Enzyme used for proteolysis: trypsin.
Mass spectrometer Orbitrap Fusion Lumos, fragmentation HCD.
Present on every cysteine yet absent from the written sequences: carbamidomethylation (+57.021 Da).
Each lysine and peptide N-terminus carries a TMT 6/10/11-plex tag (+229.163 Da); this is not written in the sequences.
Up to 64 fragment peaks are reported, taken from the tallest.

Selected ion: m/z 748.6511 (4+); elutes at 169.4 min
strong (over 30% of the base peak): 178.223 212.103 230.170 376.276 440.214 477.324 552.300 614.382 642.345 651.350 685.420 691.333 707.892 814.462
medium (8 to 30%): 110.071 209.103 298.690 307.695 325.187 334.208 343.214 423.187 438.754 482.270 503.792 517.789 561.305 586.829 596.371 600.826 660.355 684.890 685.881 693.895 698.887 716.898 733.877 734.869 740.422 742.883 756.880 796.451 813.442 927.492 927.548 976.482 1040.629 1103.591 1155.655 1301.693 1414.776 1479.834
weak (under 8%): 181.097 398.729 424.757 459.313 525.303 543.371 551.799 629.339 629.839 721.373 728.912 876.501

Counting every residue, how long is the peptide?
Peptide length = 20 residues.

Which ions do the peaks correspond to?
{"b6-H3PO4²⁺": 552.300, "y2": 477.324, "int PNLD": 440.214, "y3": 614.382, "b8-H3PO4²⁺": 651.350, "y1": 376.276, "b9-H3PO4²⁺": 707.892, "y4": 685.420, "y5": 814.462, "b8-H2O²⁺": 691.333, "int PN": 212.103, "tag ion": 230.170, "immonium H": 110.071, "b6-H3PO4": 1103.591, "y3²⁺": 307.695, "b9-H3PO4": 1414.776, "y3-H2O²⁺": 298.690, "y11²⁺": 740.422, "int IPN": 325.187, "y6": 927.548, "b4²⁺": 482.270, "y11": 1479.834, "b13-H3PO4²⁺": 927.492, "y5-H2O": 796.451, "b11-H3PO4²⁺": 813.442, "y4-H2O²⁺": 334.208, "b3²⁺": 438.754, "y8": 1155.655, "y3-H2O": 596.371, "y7": 1040.629, "b5²⁺": 517.789, "b13²⁺": 976.482, "b9²⁺": 756.880, "int AH": 209.103, "y19²⁺": 1301.693, "y4²⁺": 343.214, "b7-H3PO4²⁺": 600.826, "b3": 876.501, "y5-H2O²⁺": 398.729, "y2-H2O": 459.313}

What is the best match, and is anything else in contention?
1. CKESAS(+79.97)PTIPNLDLLEAHTK 98%